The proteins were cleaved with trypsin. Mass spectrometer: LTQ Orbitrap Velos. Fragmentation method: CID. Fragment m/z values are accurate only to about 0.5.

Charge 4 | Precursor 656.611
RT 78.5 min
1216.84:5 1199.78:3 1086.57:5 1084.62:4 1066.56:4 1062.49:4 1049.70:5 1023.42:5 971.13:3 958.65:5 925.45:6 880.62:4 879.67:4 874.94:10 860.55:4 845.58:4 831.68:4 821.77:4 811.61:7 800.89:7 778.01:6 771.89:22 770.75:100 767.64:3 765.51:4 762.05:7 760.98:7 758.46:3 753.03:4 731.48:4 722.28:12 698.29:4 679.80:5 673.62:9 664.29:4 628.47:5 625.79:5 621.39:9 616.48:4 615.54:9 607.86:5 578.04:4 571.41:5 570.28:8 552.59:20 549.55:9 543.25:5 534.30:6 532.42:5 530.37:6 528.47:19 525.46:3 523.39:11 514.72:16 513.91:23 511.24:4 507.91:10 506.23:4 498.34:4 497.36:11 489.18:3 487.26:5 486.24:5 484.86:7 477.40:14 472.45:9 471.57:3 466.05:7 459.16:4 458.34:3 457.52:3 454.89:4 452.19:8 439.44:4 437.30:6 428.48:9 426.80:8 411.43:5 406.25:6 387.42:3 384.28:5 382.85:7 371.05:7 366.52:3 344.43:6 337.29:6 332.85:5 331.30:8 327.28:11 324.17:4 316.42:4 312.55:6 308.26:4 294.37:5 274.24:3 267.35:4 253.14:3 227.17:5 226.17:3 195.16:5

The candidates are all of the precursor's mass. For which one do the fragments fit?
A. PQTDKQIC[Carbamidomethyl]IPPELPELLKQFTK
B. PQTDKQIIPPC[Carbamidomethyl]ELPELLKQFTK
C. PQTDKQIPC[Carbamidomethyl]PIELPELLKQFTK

PQTDKQIC[Carbamidomethyl]IPPELPELLKQFTK, listed as A. Number of matched b and y ions: 21 for A, 16 for B and 18 for C.

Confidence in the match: 99%
Fragment assignments: 523.39 (y4), 552.59 (y9++), 1216.84 (y10), 673.62 (y11++), 722.28 (y12++), 770.75 (y13++), 226.17 (b2), 327.28 (b3), 570.28 (b5), 698.29 (b6), 811.61 (b7), 1084.62 (b9)